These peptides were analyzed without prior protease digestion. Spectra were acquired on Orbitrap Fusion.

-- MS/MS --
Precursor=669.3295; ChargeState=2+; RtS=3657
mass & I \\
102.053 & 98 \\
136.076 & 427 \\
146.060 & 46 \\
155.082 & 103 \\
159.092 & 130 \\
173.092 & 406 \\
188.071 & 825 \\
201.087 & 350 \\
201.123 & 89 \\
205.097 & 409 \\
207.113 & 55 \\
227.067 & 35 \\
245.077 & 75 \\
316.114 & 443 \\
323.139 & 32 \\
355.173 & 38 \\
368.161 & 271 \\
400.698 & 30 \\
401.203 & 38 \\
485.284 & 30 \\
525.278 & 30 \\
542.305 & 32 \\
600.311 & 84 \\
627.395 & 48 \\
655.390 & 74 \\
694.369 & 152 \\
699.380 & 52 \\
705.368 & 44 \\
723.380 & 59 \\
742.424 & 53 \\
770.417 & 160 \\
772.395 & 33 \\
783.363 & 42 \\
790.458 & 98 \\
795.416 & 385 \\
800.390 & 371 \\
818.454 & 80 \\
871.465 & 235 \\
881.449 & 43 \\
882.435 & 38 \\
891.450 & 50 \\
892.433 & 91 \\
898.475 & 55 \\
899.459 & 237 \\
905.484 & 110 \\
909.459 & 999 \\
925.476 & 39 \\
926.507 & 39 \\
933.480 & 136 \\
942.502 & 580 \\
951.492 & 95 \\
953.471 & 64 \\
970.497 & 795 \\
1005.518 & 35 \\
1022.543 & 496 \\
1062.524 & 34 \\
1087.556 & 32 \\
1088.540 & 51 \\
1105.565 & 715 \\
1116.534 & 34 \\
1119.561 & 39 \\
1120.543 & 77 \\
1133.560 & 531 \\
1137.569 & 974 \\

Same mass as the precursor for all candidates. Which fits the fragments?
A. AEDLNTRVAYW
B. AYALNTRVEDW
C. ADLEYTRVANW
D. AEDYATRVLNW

Choice A (AEDLNTRVAYW). Count of matched b and y ions: 14 for A, 2 for B, 3 for C and 6 for D.

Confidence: 99%
Assigned peaks:
mz,ion
136.076,imm. Y
159.092,imm. W
173.092,a2
201.087,b2
205.097,y1
227.067,internal ED-H2O
245.077,internal ED
316.114,b3
368.161,y2
400.698,b7++
485.284,internal LNTR
694.369,y5
772.395,a7
783.363,b7-NH3
795.416,y6
800.390,b7
871.465,a8
881.449,b8-H2O
882.435,b8-NH3
891.450,y7-H2O
892.433,y7-NH3
899.459,b8
909.459,y7
942.502,a9
953.471,b9-NH3
970.497,b9
1005.518,y8-NH3
1022.543,y8
1105.565,a10
1116.534,b10-NH3
1119.561,y9-H2O
1120.543,y9-NH3
1133.560,b10
1137.569,y9